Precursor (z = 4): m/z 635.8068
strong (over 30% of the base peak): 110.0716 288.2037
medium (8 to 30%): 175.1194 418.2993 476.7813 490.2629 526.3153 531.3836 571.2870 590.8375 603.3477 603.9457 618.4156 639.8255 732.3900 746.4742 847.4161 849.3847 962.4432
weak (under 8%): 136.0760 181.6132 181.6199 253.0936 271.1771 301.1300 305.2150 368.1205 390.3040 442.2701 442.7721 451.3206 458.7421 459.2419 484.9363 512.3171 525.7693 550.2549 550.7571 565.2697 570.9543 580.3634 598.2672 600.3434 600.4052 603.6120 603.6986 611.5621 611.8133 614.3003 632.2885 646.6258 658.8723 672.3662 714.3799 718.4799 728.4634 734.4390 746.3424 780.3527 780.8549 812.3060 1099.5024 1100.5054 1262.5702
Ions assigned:
* 175.1194 = y1
* 288.2037 = y2
* 490.2629 = y4
* 603.3477 = y5
* 732.3900 = y6
* 847.4161 = y7
* 962.4432 = y8
* 1099.5024 = y9
* 550.2549 = y9^2+
* 1262.5702 = y10
* 418.2993 = b1
* 531.3836 = b2
* 618.4156 = b3
* 746.4742 = b4
* 442.2701 = b5^2+
* 525.7693 = b6^2+
* 639.8255 = b8^2+
* 565.2697 = b11^3+
* 603.6120 = b12^3+
* 646.6258 = b13^3+
* 271.1771 = y2-17
* 714.3799 = y6-18
* 780.3527 = y13-98^2+
* 600.4052 = b3-18
* 728.4634 = b4-18
* 476.7813 = b6-98^2+
* 526.3153 = b7-98^2+
* 590.8375 = b8-98^2+
* 672.3662 = b9-98^2+
* 390.3040 = a1
* 718.4799 = a4
* 253.0936 = HD internal
* 301.1300 = YH internal
* 368.1205 = HDD internal
* 110.0716 = immonium H
* 136.0760 = immonium Y
* 305.2150 = whole tag
* 442.7721 = b5^2+ 13C
* 550.7571 = y9^2+ 13C
* 603.9457 = b12^3+ 13C
* 780.8549 = y13-98^2+ 13C
* 1100.5054 = y9 13C
Best match: [TMTpro]-LLSQHS[Phospho]VEYHDDELSDLR
Conf.: 99%
PTMs: a TMTpro tag on the N-terminus and phosphorylation on S6
Chemical formula: C100[13C]7H168N27[15N]2O40P
Theoretical neutral mass: 2539.1917 Da
Precursor error: +2.5 ppm
Share of listed intensity explained: 83%
Bonds covered: 15 of 17
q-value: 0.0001
Taxon: Mus musculus
Observed mass: 2539.198 Da
Stretches of unproven order: V7-E8, S15-D16

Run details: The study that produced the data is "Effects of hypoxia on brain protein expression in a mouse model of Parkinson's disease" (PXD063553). The sample comes from Mus musculus. Conditions of this sample: strain: C57BL/6J; material: substantia nigra; extract: phosphopeptide enrichment (Fe-NTA); method: TMTpro multiplex, Orbitrap LC-MS/MS; mixed conditions: alpha-synuclein monomer or preformed fibril injection, normoxia (21% oxygen) or hypoxia (11% oxygen). Digestion: trypsin. Fragmented using HCD.